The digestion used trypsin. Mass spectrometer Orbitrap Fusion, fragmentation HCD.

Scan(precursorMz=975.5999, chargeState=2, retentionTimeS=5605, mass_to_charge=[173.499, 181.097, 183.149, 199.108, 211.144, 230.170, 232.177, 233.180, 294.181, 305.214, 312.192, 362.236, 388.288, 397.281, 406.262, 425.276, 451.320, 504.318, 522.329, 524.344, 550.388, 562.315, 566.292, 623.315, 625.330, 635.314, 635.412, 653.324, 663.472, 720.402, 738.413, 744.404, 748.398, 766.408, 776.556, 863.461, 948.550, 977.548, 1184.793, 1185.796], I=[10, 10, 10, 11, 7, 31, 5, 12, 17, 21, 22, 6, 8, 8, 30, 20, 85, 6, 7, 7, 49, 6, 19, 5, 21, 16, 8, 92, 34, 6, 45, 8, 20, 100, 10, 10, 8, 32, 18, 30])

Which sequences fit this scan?
(tmtpro)-TC(cam)SIPIPTIIVK(tmtpro) (almost certain, 99%)

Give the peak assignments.
181.097: internal PT-H2O
183.149: internal IP-CO
199.108: internal PT
211.144: internal IP
294.181: internal IPT-H2O
305.214: whole tag
312.192: internal IPT
406.262: b1
425.276: internal IPTI
451.320: y1
522.329: internal PIPTI
524.344: internal PTIIV
550.388: y2
566.292: b2
625.330: a3
635.314: b3-H2O
635.412: internal PIPTII
653.324: b3
663.472: y3
738.413: a4
748.398: b4-H2O
766.408: b4
776.556: y4
863.461: b5
1184.793: y8

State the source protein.
SH3 and multiple ankyrin repeat domains protein 2 (Shank2, Q9QX74), residues 652 to 663; the same sequence is also encoded elsewhere (other genes: 1).

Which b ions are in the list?
b1, b2, b3, b4 and b5.

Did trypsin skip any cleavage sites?
Zero missed sites.